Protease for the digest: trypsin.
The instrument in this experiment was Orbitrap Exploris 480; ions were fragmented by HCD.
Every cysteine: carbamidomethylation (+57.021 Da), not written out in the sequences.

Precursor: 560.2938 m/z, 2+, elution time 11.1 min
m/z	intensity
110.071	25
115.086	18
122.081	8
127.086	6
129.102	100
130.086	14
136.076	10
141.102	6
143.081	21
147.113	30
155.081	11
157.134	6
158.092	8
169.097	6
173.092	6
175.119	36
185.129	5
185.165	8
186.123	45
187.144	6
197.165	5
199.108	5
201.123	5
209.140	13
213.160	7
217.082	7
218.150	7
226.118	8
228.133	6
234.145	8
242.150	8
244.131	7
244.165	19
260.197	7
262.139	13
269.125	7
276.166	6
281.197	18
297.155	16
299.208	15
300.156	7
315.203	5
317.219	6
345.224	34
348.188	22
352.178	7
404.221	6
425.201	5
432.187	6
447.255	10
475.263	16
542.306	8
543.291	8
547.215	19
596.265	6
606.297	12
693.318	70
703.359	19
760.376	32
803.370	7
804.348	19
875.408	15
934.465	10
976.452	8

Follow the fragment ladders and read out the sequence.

The 2+ precursor ion, m/z 560.2938, has neutral mass 1118.573 Da.

Start at 19.018 (water plus a proton) and follow the y series from the C-terminus:
y1 147.113: +128.095 = K
y2 262.139: +115.026 = D
y3 425.201: +163.062 = Y
y5 596.265: +171.064 = a gap that fits G + N (order open)
y6 693.318: +97.053 = P
y8 934.465: +241.147 = a gap that fits L/I + Q (order open)
MH+ - last y ion: 185.12 = a gap that fits G + K (order open)

From the N-terminus, the b series, with one proton (1.007) as its origin:
b2 186.123: +185.116 = a gap that fits G + K (order open)
b3 299.208: +113.085 = L/I

b 299.208 plus y 693.318 differs from the neutral mass plus two protons by 128.06 = Q

The steps fix [gap 185.116]LQP[gap 171.064]YDK, where a mass stands for residues that they leave open. L = Leu or Ile.

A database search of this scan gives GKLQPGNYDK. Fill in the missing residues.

185.116: GK, 185.116 by calculation
171.064: GN, 171.064 by calculation
Calculated mass 1118.572 Da; observed 1118.573 Da.

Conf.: confident, 99%
Ions assigned:
147.113	y(1) +K
262.139	y(2) +D
425.201	y(3) +Y
596.265	y(5) +GN
693.318	y(6) +P
934.465	y(8) +LQ
186.123	b(2) +GK
299.208	b(3) +L
129.102	y(1)-18
130.086	y(1)-17
244.131	y(2)-18
803.370	y(7)-18
804.348	y(7)-17
169.097	b(2)-17
281.197	b(3)-18
269.125	internal PGN
432.187	internal PGNY
547.215	internal PGNYD
136.076	imm(Y)